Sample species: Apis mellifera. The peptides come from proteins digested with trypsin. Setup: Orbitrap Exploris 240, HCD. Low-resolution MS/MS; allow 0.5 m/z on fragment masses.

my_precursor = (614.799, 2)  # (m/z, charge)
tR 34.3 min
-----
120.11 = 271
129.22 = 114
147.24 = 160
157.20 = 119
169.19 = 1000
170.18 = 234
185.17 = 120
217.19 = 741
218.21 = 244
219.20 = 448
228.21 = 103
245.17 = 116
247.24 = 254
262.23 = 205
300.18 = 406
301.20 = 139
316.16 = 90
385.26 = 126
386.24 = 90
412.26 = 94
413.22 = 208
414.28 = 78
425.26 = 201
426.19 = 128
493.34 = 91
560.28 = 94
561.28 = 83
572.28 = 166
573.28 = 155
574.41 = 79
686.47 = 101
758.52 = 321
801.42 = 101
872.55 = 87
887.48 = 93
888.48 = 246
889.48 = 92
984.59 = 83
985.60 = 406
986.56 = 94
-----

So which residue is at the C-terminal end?
The residue is lysine (K).

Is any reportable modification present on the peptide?
Negative.

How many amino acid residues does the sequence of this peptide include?
Residues: 10.

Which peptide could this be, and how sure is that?
IMPSDIFYDK (99%)

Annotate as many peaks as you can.
imm(F) 120.11, y1-18 129.22, y1 147.24, a2 217.19, b2-17 228.21, b2 245.17, y2 262.23, b4-17 412.26, y3 425.26, y4 572.28, y7 887.48, y8 984.59